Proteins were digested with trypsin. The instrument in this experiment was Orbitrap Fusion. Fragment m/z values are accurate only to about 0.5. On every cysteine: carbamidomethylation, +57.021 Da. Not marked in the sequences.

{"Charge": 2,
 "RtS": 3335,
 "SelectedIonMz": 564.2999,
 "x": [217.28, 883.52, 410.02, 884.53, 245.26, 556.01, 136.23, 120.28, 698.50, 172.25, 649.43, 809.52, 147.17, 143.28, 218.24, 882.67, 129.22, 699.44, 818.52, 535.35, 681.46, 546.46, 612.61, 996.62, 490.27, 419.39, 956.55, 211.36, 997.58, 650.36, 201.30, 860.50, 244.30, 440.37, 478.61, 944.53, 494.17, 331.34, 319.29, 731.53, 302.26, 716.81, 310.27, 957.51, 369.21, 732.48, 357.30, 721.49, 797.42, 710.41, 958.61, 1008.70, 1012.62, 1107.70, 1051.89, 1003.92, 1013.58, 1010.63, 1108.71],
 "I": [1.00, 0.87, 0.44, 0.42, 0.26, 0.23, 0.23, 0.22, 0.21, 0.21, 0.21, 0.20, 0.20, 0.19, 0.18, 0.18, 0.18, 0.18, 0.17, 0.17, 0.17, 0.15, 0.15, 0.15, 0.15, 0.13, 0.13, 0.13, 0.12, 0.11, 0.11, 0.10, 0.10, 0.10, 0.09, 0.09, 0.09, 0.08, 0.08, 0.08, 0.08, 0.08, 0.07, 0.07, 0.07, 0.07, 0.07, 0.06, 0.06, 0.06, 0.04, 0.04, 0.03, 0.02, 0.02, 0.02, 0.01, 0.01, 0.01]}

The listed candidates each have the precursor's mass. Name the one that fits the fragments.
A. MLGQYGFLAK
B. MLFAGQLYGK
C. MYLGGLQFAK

A

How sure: 0.99
Assigned peaks: imm F 120.28, y1-H2O 129.22, imm Y 136.23, y1 147.17, a2 217.28, y2 218.24, b2 245.26, b3 302.26, y3 331.34, y5 535.35, b6 650.36, y6-NH3 681.46, y6 698.50, b7 797.42, y7-NH3 809.52, y8 883.52, y8 iso1 884.53, y9 996.62, y9 iso1 997.58